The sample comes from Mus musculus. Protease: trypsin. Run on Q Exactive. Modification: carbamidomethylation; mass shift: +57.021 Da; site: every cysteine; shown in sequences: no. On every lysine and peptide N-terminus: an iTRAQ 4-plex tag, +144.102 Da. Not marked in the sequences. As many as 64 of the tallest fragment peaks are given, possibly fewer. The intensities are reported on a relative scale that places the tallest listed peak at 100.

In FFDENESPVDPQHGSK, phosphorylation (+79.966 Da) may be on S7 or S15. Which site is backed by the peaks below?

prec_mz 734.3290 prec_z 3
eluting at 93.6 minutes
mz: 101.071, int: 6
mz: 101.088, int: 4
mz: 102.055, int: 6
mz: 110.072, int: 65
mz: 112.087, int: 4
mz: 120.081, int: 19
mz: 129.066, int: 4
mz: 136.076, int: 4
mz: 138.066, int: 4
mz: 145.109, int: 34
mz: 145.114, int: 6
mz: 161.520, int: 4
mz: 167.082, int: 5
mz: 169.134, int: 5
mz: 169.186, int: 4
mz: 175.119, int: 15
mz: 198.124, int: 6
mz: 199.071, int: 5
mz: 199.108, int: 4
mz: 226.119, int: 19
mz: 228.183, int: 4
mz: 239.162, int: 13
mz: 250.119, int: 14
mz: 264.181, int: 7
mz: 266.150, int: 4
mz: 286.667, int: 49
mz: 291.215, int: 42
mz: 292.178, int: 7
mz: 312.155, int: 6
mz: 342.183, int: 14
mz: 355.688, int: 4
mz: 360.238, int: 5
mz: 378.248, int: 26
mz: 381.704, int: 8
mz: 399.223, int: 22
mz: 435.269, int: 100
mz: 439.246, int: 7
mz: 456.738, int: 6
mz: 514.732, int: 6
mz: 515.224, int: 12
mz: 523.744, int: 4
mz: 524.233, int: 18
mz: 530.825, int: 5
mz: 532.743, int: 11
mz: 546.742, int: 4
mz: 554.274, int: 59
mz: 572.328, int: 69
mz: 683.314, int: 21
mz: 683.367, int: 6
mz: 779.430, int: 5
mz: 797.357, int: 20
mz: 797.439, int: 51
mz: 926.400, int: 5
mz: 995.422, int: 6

Localized to S7: FFDENES(ph)PVDPQHGSK. What is seen for y3 at 435.269, y4 at 572.328 and y6 at 797.439 fits S7 and does not fit S15.

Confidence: high
Explained peaks: 435.269 = y3 | 572.328 = y4 | 110.072 = imm(H) | 554.274 = b3 | 797.439 = y6 | 286.667 = y4^2 | 291.215 = y1 | 145.109 = tag ion | 378.248 = y2 | 399.223 = y6^2 | 683.314 = b4 | 797.357 = b5 | 120.081 = imm(F) | 226.119 = int(PQ) | 342.183 = y5-17^2 | 439.246 = b2 | 292.178 = b1 | 264.181 = a1 | 101.071 = imm(Q) | 198.124 = int(PQ-28) | 995.422 = b7-98 | 102.055 = imm(E) | 456.738 = y7^2 | 312.155 = int(PVD) | 683.367 = y5-17 | 360.238 = y2-18 | 779.430 = y6-18 | 926.400 = b6